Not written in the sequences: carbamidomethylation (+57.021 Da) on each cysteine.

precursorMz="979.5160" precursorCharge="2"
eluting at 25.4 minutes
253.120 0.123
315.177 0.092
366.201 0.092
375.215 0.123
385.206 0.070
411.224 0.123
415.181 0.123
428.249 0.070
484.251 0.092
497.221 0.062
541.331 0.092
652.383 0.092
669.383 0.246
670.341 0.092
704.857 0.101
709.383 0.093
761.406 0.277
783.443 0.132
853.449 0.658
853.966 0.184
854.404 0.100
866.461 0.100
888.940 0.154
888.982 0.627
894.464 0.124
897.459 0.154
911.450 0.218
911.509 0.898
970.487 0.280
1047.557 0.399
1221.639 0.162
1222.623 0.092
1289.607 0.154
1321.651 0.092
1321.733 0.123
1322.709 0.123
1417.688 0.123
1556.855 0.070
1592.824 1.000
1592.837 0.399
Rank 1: LNSLLQGGQPVDVAEAIAY
Probability: 99%
Share of listed intensity explained: 55%
Cleavages seen: 10 of 18
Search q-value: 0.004
Cleavage: one end was not made by the enzyme
Order not fixed by the main ion series: L1-S3, P10-D12, A14-A16, A18-Y19
Matched peaks: {"253.120": "y2 +AY", "366.201": "y3 +I", "1047.557": "y10", "1289.607": "y13 +GGQ", "1417.688": "y14 +Q", "315.177": "b3 +LNS", "428.249": "b4 +L", "541.331": "b5 +L", "669.383": "b6 +Q", "783.443": "b8 +GG", "911.509": "b9 +Q", "1222.623": "b12 +PVD", "1321.733": "b13 +V", "1592.824": "b16 +AEA", "411.224": "b4-NH3", "652.383": "b6-NH3", "709.383": "b7-NH3", "894.464": "b9-NH3", "970.487": "parent-H2O 2+", "385.206": "int VDVA", "415.181": "int DVAE"}

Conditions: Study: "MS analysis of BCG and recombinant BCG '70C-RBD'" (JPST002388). The study checks expression of a recombinant fusion protein (MPB70 C-terminal region with the SARS-CoV-2 spike receptor-binding domain) in Mycobacterium bovis BCG. Culture filtrate and cell lysate of parental BCG and recombinant BCG 70C-RBD were separated by SDS-PAGE, and bands near 40 and 60 kDa were analysed by LC-MS/MS. Protease: trypsin. Spectra were acquired on TripleTOF 5600.